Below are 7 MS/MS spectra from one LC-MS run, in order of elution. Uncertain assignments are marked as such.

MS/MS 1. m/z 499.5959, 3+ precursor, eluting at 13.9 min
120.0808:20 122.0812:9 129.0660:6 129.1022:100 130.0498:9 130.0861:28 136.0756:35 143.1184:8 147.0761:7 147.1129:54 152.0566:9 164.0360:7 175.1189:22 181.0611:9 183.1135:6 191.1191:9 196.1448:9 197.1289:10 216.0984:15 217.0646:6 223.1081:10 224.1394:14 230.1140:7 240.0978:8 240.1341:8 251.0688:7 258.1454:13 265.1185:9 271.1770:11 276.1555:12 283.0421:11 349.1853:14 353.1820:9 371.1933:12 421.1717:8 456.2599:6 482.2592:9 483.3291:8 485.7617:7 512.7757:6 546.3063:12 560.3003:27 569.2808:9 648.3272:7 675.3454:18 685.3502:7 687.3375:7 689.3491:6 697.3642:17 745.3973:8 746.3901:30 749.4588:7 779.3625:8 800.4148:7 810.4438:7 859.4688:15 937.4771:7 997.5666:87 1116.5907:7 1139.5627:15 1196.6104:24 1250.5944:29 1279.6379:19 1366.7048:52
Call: KTQN[+0.9840]DVLHAENVK
Assignment confidence: 90%
Alternative assignments: KTQ[+0.9840]NDVLHAENVK, 5%
Localization is not certain.
Explained peaks (best match):
147.1129 → y1
560.3003 → y5
697.3642 → y6
349.1853 → y6++
810.4438 → y7
512.7757 → y9++
1139.5627 → y10
687.3375 → b6
800.4148 → b7
937.4771 → b8
569.2808 → b10++
129.1022 → y1-H2O
130.0861 → y1-NH3
1250.5944 → y11-NH3

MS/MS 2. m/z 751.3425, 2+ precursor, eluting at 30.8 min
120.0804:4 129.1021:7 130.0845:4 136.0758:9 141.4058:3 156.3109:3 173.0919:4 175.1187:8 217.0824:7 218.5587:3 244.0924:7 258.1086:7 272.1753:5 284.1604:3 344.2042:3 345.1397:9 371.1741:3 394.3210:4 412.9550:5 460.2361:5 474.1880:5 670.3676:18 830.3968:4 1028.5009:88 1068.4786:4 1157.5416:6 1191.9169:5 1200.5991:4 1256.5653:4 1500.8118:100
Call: TDQEPTC[+57.0215]PLGMPR
Assignment confidence: 99%
Explained peaks:
175.1187 → y1
272.1753 → y2
460.2361 → y4
670.3676 → y6
830.3968 → y7
1028.5009 → y9
1157.5416 → y10
217.0824 → b2
345.1397 → b3
474.1880 → b4
244.0924 → DQ internal
258.1086 → QE internal
371.1741 → C[+57.0215]PL internal

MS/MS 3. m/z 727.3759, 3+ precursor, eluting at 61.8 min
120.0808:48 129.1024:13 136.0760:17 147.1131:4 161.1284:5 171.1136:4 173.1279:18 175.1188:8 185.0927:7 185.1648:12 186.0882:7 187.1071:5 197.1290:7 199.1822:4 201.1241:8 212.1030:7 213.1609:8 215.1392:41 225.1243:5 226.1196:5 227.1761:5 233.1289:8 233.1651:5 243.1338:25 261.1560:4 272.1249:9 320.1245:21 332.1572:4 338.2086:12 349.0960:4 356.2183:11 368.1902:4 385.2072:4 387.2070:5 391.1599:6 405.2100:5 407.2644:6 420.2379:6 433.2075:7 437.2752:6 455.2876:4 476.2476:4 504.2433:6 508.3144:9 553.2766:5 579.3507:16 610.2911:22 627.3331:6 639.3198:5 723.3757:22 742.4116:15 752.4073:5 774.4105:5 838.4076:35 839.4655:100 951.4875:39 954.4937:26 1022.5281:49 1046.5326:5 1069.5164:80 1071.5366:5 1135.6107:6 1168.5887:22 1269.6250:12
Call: unassigned

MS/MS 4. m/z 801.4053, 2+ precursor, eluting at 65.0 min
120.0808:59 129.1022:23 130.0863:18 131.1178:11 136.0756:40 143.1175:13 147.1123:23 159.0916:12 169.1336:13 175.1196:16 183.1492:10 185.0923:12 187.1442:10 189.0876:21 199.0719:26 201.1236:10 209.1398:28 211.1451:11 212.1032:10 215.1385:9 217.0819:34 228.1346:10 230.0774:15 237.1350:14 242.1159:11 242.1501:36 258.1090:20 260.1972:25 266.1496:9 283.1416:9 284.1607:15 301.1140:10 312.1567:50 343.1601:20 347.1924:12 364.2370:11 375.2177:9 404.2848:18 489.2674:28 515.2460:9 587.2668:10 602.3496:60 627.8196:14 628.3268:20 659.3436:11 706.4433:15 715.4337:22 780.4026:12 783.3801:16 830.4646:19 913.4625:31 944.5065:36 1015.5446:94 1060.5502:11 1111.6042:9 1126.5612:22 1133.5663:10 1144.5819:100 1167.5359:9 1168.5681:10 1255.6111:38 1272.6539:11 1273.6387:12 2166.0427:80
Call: DTLQEANDILNN[+0.9840]LK
Assignment confidence: 95%
Alternative assignments: DTLQEANDILN[+0.9840]NLK, 5%
Localization is not certain.
Explained peaks (best match):
147.1123 → y1
260.1972 → y2
375.2177 → y3
489.2674 → y4
602.3496 → y5
715.4337 → y6
830.4646 → y7
944.5065 → y8
1015.5446 → y9
1144.5819 → y10
1272.6539 → y11
217.0819 → b2
587.2668 → b5
129.1022 → y1-H2O
130.0863 → y1-NH3
1126.5612 → y10-H2O
1255.6111 → y11-NH3
627.8196 → y11-H2O++
199.0719 → b2-H2O
312.1567 → b3-H2O
189.0876 → a2
187.1442 → TL-CO internal
215.1385 → TL internal
228.1346 → LN internal
230.0774 → ND internal
242.1501 → LQ internal
258.1090 → QE internal
301.1140 → AND internal
343.1601 → NDI internal
628.3268 → y11-H2O++ isotope

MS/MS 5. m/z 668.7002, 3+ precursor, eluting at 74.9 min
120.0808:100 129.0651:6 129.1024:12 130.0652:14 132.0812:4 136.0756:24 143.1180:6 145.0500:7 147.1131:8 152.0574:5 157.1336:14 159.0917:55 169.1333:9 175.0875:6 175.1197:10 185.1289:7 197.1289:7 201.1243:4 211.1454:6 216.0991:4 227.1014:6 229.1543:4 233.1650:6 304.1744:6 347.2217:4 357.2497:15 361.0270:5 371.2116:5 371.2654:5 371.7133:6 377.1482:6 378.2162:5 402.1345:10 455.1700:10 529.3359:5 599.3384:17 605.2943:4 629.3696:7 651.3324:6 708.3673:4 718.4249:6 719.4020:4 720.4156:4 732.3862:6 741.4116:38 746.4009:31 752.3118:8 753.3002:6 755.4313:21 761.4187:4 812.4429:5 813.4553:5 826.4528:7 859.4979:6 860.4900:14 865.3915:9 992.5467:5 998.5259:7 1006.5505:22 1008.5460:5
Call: K[+14.0157]EDLVFIFWAPESAPLK
Assignment confidence: 70%
Alternative assignments: KE[+14.0157]DLVFIFWAPESAPLK, 10%; KED[+14.0157]LVFIFWAPESAPLK, 5%
Localization is not certain.
Explained peaks (best match):
147.1131 → y1
357.2497 → y3
741.4116 → y7
371.2116 → y7++
812.4429 → y8
998.5259 → y9
599.3384 → b5
746.4009 → b6
859.4979 → b7
1006.5505 → b8
129.1024 → y1-H2O
211.1454 → PL internal
227.1014 → PE internal
120.0808 → immonium F
159.0917 → immonium W

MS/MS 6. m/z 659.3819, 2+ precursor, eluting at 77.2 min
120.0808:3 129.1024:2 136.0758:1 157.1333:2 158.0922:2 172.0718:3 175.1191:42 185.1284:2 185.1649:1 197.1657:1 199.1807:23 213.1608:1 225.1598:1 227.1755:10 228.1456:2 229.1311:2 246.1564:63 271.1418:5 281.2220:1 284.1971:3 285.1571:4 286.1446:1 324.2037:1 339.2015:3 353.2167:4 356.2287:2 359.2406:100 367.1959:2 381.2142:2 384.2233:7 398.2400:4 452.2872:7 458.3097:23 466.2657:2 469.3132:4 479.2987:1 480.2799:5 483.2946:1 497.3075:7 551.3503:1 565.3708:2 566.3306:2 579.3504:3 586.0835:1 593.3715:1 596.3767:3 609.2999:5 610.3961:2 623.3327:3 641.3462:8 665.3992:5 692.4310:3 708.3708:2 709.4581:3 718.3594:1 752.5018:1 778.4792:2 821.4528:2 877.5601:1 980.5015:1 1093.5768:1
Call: LLGNVLVC[+47.9847]VLAR
Assignment confidence: 90%
Explained peaks:
175.1191 → y1
246.1564 → y2
359.2406 → y3
458.3097 → y4
609.2999 → y5
708.3708 → y6
821.4528 → y7
227.1755 → b2
284.1971 → b3
398.2400 → b4
497.3075 → b5
610.3961 → b6
709.4581 → b7
158.0922 → y1-NH3
228.1456 → y2-H2O
229.1311 → y2-NH3
381.2142 → b4-NH3
479.2987 → b5-H2O
480.2799 → b5-NH3
593.3715 → b6-NH3
692.4310 → b7-NH3
199.1807 → a2
469.3132 → a5
157.1333 → LA-CO internal
172.0718 → GN internal
185.1284 → LA internal
185.1649 → VL-CO internal
213.1608 → VL internal
271.1418 → GNV internal
285.1571 → LGN internal
384.2233 → LGNV internal

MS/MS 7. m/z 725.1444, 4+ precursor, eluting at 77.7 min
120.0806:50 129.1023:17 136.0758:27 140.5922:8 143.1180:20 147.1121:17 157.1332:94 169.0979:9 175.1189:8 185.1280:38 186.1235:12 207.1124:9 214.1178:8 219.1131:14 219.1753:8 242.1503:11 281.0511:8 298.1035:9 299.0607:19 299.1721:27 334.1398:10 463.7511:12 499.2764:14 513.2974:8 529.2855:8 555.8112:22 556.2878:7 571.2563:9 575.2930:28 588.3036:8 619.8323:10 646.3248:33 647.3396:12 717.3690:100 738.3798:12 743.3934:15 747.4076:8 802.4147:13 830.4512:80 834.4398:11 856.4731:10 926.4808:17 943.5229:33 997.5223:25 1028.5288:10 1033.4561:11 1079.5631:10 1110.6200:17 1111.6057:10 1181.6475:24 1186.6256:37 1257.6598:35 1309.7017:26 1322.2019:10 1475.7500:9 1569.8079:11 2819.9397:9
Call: AINVQEEK[+14.0157]IAALQAFADQLIAAGHYAK
Assignment confidence: 60%
Alternative assignments: AINVQE[+14.0157]EKIAALQAFADQLIAAGHYAK, 15%; AINVQEE[+14.0157]KIAALQAFADQLIAAGHYAK, 15%
Localization is not certain.
Explained peaks (best match):
147.1121 → y1
575.2930 → y5
646.3248 → y6
717.3690 → y7
830.4512 → y8
943.5229 → y9
1186.6256 → y11
1257.6598 → y12
1475.7500 → y14
738.3798 → y14++
802.4147 → y15++
185.1280 → b2
299.1721 → b3
926.4808 → b8
463.7511 → b8++
1110.6200 → b10
555.8112 → b10++
1181.6475 → b11
747.4076 → b14++
856.4731 → b16++
129.1023 → y1-H2O
157.1332 → a2
186.1235 → NV-CO internal
214.1178 → NV internal
219.1131 → AF internal
242.1503 → LQ internal
334.1398 → FAD internal
120.0806 → immonium F
136.0758 → immonium Y

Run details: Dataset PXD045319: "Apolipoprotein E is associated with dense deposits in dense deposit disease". Source species: Homo sapiens. Digestion enzyme: trypsin.